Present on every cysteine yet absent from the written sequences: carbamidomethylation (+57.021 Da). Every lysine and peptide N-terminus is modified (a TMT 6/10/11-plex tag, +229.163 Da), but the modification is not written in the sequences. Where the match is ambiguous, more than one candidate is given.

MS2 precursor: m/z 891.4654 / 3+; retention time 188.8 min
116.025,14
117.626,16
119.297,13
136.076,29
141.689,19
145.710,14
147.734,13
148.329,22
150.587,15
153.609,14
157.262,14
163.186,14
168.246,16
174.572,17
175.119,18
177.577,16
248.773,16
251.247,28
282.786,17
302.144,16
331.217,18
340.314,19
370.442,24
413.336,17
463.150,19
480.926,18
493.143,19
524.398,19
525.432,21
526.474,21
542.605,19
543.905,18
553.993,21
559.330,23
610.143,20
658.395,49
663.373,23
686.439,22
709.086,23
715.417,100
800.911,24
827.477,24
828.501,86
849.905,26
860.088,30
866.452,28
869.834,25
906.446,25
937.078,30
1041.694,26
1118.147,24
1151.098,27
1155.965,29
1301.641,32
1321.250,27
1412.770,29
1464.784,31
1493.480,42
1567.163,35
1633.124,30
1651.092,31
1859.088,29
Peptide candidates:
* TIDVGIVSSEDALNYGFSGVMLR (confidence 90%)
Monoisotopic mass: 2671.3730 Da
Error: +0.5 ppm
Bonds covered: 7 of 22
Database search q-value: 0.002
Protein: Complex I-49kD (MGAL_10B067506, A0A8B6F6I0)
Position in protein: 278-300
Neutral mass: 2671.374 Da
Order not shown by the fragments: I2-D3, V7-Y15, G16-L22
Fragment ions:
y1 175.12
y8 866.45
b1 331.22
b3 559.33
b4 658.40
b5 715.42
b6 828.50
immonium Y 136.08

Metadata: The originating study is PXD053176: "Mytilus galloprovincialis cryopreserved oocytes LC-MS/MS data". Sample origin: Mytilus galloprovincialis. Experimental condition: material: oocytes; multiplexed conditions: seawater control, DMSO 1.5 M, ethylene glycol 1.5 M, each cryoprotectant with flash freezing or monitored slow freezing; fraction: 6. The proteins were cleaved with trypsin. Acquired on LTQ Orbitrap Elite.